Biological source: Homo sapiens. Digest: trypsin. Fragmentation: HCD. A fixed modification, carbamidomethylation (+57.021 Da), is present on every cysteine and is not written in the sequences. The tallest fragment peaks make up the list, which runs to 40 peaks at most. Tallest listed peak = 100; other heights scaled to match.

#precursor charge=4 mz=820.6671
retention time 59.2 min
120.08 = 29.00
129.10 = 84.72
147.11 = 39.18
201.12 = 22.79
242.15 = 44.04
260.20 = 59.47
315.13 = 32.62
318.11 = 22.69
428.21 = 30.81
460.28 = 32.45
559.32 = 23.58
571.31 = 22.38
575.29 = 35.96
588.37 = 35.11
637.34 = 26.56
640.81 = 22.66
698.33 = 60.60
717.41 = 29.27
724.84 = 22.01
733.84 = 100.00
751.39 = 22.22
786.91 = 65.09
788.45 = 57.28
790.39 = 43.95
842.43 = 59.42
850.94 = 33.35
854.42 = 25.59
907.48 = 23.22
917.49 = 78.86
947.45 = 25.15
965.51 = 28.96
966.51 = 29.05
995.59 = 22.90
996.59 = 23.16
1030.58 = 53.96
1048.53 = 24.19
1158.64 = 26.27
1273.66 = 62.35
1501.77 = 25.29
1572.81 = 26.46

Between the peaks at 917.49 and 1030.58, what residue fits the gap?
The two peaks differ by 113.09; this matches leucine or isoleucine (L/I), residue mass 113.08.

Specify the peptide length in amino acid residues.
Residue count: 28.

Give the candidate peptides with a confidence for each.
KKEKEFEETMDALQADIDQLEAEKAELK
Certainty: secure

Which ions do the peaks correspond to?
120.08 [F immonium], 129.10 [b2(2+)], 147.11 [y1], 242.15 [int LQ], 260.20 [y2], 315.13 [int QAD], 318.11 [int MDA], 428.21 [int DALQ], 460.28 [y4], 571.31 [y10-NH3(2+)], 575.29 [b9(2+)], 588.37 [y5], 637.34 [y11(2+)], 640.81 [b10(2+)], 698.33 [b11(2+)], 717.41 [y6], 724.84 [b12-H2O(2+)], 733.84 [b12(2+)], 751.39 [y13(2+)], 786.91 [y14(2+)], 788.45 [y7], 790.39 [b13(2+)], 842.43 [y15-NH3(2+)], 850.94 [y15(2+)], 854.42 [b14(2+)], 907.48 [y16(2+)], 917.49 [y8], 947.45 [b16(2+)], 1030.58 [y9], 1048.53 [b8], 1158.64 [y10], 1273.66 [y11], 1501.77 [y13], 1572.81 [y14]